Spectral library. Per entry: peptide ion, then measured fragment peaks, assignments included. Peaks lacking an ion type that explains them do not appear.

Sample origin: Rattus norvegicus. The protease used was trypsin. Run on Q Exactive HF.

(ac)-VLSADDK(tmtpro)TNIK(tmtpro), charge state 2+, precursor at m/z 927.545
peak 255.170 0.026 [b2]
peak 305.214 0.062 [tag ion]
peak 324.192 0.021 [b3-H2O]
peak 451.320 0.194 [y1]
peak 564.404 0.056 [y2]
peak 678.447 0.057 [y3]
peak 756.948 0.033 [y8(2+)]
peak 779.495 0.078 [y4]
peak 1047.601 0.018 [a7]
peak 1075.596 0.072 [b7]
peak 1176.644 0.050 [b8]
peak 1211.796 0.125 [y5]
peak 1262.692 0.018 [a9]
peak 1290.686 0.099 [b9]
peak 1326.824 0.108 [y6]
peak 1375.776 0.027 [a10]
peak 1403.771 0.099 [b10]
peak 1441.851 0.055 [y7]
peak 1599.921 0.077 [y9]
peak 1713.003 0.086 [y10]
peak 1854.084 1.000 [p]
Chance of being right: 99%